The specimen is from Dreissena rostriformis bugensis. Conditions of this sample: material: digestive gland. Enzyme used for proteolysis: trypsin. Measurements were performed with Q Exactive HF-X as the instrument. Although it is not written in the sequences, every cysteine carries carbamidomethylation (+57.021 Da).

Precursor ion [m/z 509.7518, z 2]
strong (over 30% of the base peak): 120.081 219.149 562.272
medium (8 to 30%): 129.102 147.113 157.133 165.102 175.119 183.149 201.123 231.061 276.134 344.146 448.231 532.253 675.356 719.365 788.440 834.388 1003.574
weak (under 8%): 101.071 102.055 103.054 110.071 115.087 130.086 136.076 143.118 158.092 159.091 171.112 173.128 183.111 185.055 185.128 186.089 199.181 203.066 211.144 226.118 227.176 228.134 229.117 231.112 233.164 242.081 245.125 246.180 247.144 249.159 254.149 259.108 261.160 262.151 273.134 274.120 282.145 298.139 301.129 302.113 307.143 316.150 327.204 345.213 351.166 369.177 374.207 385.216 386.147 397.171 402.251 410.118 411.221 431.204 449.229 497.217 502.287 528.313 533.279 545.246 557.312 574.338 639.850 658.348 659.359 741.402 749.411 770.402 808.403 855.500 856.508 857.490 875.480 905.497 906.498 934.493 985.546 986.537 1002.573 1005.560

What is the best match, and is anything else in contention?
DDLINWSR
Reliability: 99%

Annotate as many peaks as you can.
[(158.09, "y(1)-NH3"), (159.09, "imm. W"), (175.12, "y(1)"), (203.07, "a(2)"), (231.06, "b(2)"), (245.13, "y(2)-NH3"), (262.15, "y(2)"), (316.15, "a(3)"), (344.15, "b(3)"), (431.20, "y(3)-NH3"), (448.23, "y(3)"), (545.25, "y(4)-NH3"), (562.27, "y(4)"), (675.36, "y(5)"), (788.44, "y(6)")]

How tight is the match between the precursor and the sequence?
The mass error is +1.1 ppm, as the calculated m/z is 509.7513.